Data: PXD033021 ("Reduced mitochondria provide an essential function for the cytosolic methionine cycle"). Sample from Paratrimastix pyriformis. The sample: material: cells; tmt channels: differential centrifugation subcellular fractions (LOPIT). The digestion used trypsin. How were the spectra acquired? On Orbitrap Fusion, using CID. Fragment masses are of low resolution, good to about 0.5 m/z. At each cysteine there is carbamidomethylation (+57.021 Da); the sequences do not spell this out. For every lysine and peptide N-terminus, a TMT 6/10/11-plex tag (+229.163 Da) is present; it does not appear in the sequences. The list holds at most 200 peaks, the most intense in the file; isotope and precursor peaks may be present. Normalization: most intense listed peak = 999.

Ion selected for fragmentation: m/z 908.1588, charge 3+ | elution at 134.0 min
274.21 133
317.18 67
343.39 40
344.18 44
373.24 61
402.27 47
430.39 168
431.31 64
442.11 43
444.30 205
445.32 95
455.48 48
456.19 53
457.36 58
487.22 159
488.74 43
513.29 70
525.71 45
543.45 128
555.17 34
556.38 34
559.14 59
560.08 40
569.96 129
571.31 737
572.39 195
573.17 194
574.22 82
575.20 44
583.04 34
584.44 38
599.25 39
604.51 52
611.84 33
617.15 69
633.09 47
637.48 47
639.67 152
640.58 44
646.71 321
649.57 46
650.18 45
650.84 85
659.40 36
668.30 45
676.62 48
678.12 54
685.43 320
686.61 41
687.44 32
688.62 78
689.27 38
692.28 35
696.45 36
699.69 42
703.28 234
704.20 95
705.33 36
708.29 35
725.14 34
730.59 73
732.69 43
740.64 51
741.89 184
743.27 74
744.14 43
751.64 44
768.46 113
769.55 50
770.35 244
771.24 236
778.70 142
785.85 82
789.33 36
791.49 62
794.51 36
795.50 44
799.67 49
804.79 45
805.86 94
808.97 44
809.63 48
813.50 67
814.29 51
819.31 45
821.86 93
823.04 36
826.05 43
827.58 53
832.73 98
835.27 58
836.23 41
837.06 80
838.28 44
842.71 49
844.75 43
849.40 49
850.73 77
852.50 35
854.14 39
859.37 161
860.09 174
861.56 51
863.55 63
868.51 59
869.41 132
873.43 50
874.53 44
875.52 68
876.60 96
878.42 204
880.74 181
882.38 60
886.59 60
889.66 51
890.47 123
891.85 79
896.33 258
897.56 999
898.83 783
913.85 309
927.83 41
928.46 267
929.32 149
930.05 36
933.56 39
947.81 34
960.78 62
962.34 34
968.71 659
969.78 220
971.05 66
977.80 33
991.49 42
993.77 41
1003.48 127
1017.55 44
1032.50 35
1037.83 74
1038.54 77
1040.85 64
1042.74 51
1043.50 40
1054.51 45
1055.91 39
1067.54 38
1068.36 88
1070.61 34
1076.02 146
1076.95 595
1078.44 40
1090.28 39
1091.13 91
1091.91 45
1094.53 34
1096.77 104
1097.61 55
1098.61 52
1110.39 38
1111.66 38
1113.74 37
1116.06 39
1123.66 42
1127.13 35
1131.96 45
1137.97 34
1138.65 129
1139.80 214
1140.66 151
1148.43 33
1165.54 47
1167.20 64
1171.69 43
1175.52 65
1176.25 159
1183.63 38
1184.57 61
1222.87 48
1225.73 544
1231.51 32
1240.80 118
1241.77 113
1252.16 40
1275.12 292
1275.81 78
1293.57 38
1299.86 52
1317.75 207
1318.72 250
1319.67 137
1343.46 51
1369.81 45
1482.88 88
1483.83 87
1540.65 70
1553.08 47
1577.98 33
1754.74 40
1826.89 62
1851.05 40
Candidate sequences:
1. SLGPPSCPLCALGSQAPTGVVAVVR (99%)
PTMs: only the fixed ones
Elemental formula: C115[13C]4H201N32[15N]O35S2
Error: +1.4 ppm
Bonds covered: 18 of 24
Protein match: Neuroblastoma-amplified sequence (PAPYR_3688, A0ABQ8UM75)
Species: Paratrimastix pyriformis
Neutral mass: 2721.455 Da
Stretches of unproven order: P5-S6, P8-L9, C10-A11, P17-V20
Peak identities:
ion	m/z
y2	274.21
y3	373.24
y4	444.30
y5	543.45
y9	897.56
y10	968.71
y11	1096.77
y12	1183.63
y13	1240.80
b1	317.18
b2	430.39
b3	487.22
b4	584.44
b6	768.46
b7	928.46
b9	1138.65
b9 2+	569.96
b11	1369.81
b11 2+	685.43
b12	1482.88
b12 2+	741.89
b13 2+	770.35
b15 2+	878.42
b16 2+	913.85
b24 2+	1275.12
b18-H2O 2+	1003.48
b2 iso1	431.31
b6 iso1	769.55
b7 iso1	929.32
y10 iso1	969.78
y11 iso1	1097.61
y13 iso1	1241.77
b12 iso1	1483.83